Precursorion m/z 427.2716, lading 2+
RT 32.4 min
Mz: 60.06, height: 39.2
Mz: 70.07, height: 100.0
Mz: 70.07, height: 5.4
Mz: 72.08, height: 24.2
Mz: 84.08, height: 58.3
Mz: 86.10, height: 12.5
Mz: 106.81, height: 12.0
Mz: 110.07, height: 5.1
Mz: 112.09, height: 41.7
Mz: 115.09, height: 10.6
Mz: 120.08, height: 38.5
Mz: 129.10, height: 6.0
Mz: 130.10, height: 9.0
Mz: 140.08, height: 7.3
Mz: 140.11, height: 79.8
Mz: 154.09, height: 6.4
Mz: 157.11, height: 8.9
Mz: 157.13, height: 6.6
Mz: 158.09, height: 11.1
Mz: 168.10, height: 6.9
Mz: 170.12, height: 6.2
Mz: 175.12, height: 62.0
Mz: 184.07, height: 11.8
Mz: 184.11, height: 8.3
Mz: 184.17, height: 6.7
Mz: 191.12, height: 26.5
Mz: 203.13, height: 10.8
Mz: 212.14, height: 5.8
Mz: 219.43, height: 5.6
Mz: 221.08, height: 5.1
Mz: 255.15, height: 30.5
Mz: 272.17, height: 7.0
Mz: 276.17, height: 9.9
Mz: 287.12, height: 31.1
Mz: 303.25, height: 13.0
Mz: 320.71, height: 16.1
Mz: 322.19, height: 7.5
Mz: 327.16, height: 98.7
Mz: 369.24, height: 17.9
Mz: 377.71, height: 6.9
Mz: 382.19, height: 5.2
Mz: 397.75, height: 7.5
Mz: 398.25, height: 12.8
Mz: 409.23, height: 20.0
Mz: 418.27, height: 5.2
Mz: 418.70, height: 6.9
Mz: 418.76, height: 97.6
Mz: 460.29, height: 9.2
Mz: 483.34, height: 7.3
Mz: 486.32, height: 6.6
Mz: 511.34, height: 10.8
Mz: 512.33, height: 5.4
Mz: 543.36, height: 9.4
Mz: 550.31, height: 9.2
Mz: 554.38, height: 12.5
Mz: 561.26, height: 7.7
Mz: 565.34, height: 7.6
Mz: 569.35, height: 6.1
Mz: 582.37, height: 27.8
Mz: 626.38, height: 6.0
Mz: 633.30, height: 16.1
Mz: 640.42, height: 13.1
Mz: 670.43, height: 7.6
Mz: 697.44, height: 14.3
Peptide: RGK[Propionyl]LAPR, 85%
Modifications: propionylation on K3; Theoretical neutral mass: 852.5294 Da; Precursor mass error: -0.8 ppm; Backbone bonds with an ion: 6 of 6; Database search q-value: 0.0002; Species: Homo sapiens; Measured neutral mass: 852.529 Da; Residues whose order the peaks leave open: none
Fragment ions:
mz,ion
175.12,y1
272.17,y2
640.42,y5
320.71,y5++
697.44,y6
398.25,b3
511.34,b4
582.37,b5
157.11,y1-H2O
158.09,y1-NH3
255.15,y2-NH3
565.34,b5-NH3
554.38,a5
418.27,prec-H2O++
418.76,prec-NH3++
70.07,immonium P
86.10,immonium L/I
112.09,immonium R-NH3

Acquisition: The sample was obtained from Homo sapiens. Sample conditions: strain: U2OS; material: cells (histone gel bands from total extract). Digestion enzyme: trypsin. Note that the data were acquired on Q Exactive HF with HCD fragmentation.